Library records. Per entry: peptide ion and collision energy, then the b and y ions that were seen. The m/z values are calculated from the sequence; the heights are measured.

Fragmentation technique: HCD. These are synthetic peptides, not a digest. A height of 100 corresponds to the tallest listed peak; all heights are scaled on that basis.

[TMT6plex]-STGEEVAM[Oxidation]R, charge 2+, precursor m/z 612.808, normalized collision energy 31
175.119[40.0] y1
317.202[20.0] b1
418.250[13.3] b2
492.260[13.3] y4
604.314[60.0] b4
621.302[13.3] y5
733.357[100.0] b5
832.425[66.7] b6
903.462[73.3] b7
908.414[13.3] y8
1050.497[13.3] b8

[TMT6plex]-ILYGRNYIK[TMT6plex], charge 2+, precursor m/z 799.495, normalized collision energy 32
343.254[66.0] b1
376.276[100.0] y1
456.338[44.0] b2
489.360[21.0] y2
555.319[12.0] b7++
571.830[9.0] y7++
611.861[21.0] b8++
619.402[18.0] b3
628.372[14.0] y8++
652.423[18.0] y3
676.423[11.0] b4
766.466[29.0] y4
832.524[14.0] b5
979.589[13.0] y6
1142.652[29.0] y7
1222.715[32.0] b8
1255.736[61.0] y8

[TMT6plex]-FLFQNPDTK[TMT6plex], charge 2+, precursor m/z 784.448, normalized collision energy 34
345.205[1.0] y4++
376.276[22.0] y1
377.239[67.0] b1
477.323[100.0] y2
490.323[57.0] b2
592.350[5.0] y3
637.391[32.0] b3
689.403[67.0] y4
765.450[32.0] b4
803.446[25.0] y5
879.493[32.0] b5
931.505[11.0] y6
976.545[2.0] b6
1078.573[14.0] y7
1091.572[15.0] b7
1191.657[7.0] y8

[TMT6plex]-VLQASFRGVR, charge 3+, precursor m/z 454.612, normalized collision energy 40
175.119[74.0] y1
244.159[3.0] y4++
274.187[3.0] y2
317.693[8.0] y5++
329.239[86.0] b1
331.209[43.0] y3
361.209[5.0] y6++
396.727[5.0] y7++
442.323[100.0] b2
460.757[12.0] y8++
487.310[2.0] y4
516.314[13.0] b7++
517.299[54.0] y9++
544.824[11.0] b8++
570.381[58.0] b3
594.359[17.0] b9++
634.378[1.0] y5
641.418[19.0] b4
721.410[4.0] y6
728.450[11.0] b5
792.448[7.0] y7
875.519[2.0] b6
920.506[4.0] y8
1033.590[4.0] y9